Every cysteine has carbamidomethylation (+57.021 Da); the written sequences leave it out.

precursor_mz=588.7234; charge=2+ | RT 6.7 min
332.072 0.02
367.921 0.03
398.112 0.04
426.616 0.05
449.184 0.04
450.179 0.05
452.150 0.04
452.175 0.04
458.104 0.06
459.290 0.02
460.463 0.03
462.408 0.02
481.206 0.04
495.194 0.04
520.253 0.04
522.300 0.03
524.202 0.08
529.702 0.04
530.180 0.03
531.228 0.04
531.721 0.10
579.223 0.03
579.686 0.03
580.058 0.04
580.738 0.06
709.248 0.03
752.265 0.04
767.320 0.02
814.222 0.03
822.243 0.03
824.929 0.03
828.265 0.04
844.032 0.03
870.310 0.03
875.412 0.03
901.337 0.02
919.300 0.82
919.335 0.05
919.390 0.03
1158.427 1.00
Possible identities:
1) EKPY(+79.97)ECDR (very strong, 99%)
PTMs: phosphorylation on Y4 | Formula: C45H70N13O20PS | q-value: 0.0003 | Protein match: Zinc finger protein 62 homolog (ZFP62, Q8NB50)
Identified fragments: y3 450.179 | y4 579.223 | y5 822.243 | y6 919.300 | y7++ 524.202 | b5-H2O 709.248

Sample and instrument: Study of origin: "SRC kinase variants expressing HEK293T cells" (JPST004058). In terms of species, the sample is from Homo sapiens. Sample conditions: strain: HEK293T; material: cell lysate; extract: TiO2 phosphopeptide enrichment. The digest was prepared with trypsin.